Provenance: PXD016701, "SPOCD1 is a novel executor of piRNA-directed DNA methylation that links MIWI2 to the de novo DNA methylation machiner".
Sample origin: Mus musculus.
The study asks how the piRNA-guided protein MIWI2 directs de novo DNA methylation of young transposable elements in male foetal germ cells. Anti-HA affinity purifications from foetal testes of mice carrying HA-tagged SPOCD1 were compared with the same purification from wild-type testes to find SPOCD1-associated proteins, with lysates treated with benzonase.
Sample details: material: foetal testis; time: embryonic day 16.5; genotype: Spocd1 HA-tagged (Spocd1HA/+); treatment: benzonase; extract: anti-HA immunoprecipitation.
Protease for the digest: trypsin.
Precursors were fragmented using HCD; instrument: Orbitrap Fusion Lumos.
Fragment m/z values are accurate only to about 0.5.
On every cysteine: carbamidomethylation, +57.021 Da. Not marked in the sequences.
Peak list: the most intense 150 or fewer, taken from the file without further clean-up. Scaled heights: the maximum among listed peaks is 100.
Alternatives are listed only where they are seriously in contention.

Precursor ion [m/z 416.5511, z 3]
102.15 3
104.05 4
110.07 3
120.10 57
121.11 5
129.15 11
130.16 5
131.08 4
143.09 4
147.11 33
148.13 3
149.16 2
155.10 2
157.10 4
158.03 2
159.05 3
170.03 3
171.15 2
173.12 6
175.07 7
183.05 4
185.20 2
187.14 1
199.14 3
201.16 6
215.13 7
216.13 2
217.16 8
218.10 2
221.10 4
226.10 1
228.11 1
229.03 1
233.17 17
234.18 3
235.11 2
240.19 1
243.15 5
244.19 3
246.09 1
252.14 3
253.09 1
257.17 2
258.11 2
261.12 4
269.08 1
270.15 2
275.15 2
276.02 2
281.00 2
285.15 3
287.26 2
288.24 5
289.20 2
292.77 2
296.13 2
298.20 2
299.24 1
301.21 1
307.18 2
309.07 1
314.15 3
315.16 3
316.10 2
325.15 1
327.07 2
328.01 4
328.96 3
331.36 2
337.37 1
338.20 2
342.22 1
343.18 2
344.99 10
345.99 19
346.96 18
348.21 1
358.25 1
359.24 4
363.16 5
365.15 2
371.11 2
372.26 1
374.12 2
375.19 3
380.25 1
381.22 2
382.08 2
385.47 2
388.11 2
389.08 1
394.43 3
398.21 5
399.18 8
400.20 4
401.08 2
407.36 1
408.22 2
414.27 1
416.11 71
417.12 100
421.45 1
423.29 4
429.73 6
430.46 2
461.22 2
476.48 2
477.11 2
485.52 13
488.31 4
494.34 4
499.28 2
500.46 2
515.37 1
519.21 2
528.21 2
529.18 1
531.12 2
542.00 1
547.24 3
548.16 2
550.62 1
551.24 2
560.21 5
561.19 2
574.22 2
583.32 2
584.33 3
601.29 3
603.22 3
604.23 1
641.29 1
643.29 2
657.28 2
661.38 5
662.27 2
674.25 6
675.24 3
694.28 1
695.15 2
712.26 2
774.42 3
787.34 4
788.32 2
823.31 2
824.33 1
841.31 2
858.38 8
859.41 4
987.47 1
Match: FLEALNHFEK
Confidence: high, 99%
Modified residues: none
Calculated mass: 1246.6346 Da
Precursor mass error: -2.5 ppm
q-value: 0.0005
Ion assignments:
- 110.07: imm H
- 120.10: imm F
- 129.15: y1-H2O
- 147.11: y1
- 233.17: a2
- 243.15: b2-H2O
- 261.12: b2
- 344.99: b6^2
- 429.73: y7^2
- 461.22: b4
- 485.52: y8-H2O^2 or y8-NH3^2
- 560.21: y4
- 561.19: y4 M+1
- 574.22: b5
- 674.25: y5
- 675.24: y5 M+1
- 787.34: y6
- 788.32: y6 M+1
- 858.38: y7
- 859.41: y7 M+1
- 987.47: y8